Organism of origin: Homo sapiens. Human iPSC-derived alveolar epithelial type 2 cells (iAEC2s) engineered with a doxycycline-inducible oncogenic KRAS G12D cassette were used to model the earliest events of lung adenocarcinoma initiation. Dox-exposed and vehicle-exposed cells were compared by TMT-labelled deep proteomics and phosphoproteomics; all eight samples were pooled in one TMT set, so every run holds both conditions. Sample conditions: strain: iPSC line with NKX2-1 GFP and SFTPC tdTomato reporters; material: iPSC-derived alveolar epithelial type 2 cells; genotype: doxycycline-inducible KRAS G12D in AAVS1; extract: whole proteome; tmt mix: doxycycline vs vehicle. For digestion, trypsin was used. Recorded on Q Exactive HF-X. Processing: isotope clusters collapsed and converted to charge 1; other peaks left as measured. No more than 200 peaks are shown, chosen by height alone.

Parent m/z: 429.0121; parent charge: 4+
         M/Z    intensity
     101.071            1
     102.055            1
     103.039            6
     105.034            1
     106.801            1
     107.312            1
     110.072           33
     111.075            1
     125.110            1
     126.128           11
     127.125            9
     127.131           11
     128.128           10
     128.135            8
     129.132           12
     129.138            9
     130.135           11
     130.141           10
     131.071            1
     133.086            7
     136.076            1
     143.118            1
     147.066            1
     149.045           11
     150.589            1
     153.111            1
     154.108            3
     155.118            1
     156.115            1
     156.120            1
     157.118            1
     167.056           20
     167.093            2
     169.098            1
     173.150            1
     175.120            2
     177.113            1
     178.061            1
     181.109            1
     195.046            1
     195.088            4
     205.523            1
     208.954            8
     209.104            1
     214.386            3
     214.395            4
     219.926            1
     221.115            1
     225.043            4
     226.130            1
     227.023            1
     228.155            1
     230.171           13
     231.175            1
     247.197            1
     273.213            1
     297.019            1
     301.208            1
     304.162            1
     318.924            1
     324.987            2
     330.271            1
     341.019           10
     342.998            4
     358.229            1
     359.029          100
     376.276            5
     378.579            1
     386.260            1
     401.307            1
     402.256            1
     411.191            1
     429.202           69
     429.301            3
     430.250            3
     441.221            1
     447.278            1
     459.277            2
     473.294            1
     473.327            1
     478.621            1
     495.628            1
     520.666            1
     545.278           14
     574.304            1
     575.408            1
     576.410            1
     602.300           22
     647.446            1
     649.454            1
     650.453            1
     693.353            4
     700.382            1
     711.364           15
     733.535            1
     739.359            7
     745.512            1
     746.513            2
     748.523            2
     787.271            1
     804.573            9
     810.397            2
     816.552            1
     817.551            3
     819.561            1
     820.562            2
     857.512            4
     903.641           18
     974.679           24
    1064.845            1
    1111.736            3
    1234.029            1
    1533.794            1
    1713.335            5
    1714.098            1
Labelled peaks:
102.06  imm E
110.07  imm H
111.08  imm H 13C
126.13  tag reporter
127.13  tag reporter
127.13  tag reporter
128.13  tag reporter
128.14  tag reporter
129.13  tag reporter
129.14  tag reporter
130.14  tag reporter
130.14  tag reporter
230.17  intact tag
231.18  intact tag 13C
273.21  a1
301.21  b1
376.28  y1
402.26  a2
545.28  b3
574.30  a4
602.30  b4
711.36  a5
733.54  y2
739.36  b5
804.57  y3
810.40  b6
903.64  y4
974.68  y5
1111.74  y6
Assignment: [TMT6plex]-AEDGHAVAK[TMT6plex]K[TMT6plex], almost certain, 99%
Molecular formula: C67[13C]12H132N17[15N]3O21
Calculated monoisotopic mass: 1712.0190 Da
Mass error: +0.2 ppm
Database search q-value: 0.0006
Protein match: Lamin-B2 (LMNB2, Q03252)
Protein positions: 187-196
Observed mass: 1712.019 Da